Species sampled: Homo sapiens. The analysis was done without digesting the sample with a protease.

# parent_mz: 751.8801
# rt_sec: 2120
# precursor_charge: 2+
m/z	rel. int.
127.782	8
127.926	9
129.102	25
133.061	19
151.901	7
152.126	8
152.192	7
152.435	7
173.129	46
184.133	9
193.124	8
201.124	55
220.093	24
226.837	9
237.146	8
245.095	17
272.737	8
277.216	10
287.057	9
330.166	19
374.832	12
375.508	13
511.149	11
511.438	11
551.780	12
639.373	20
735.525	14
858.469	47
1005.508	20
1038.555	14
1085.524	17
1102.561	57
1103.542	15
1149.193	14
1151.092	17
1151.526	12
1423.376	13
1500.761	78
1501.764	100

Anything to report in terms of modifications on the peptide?
Yes, record oxidation on M6.

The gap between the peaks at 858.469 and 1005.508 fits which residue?
gap=147.039; residue=methionine (M) with oxidation; residue mass=147.035

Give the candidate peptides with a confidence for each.
TVEAPM(+15.99)PKLATQSN - 99%

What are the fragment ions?
ion	m/z
y1	133.061
a2	173.129
b2	201.124
y2	220.093
b3	330.166
y10++	551.780
y8	858.469
y9	1005.508
y10-CH4SO	1038.555
y10-NH3	1085.524
y10	1102.561

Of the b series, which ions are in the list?
b2 and b3.

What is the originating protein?
Heat shock protein beta-1 (HSPB1, P04792), residues 164 to 177.

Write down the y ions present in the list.
y1, y2, y8, y9 and y10.

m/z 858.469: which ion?
m/z 858.469 = y8; the last 8 residues (PKLATQSN), charge 1+.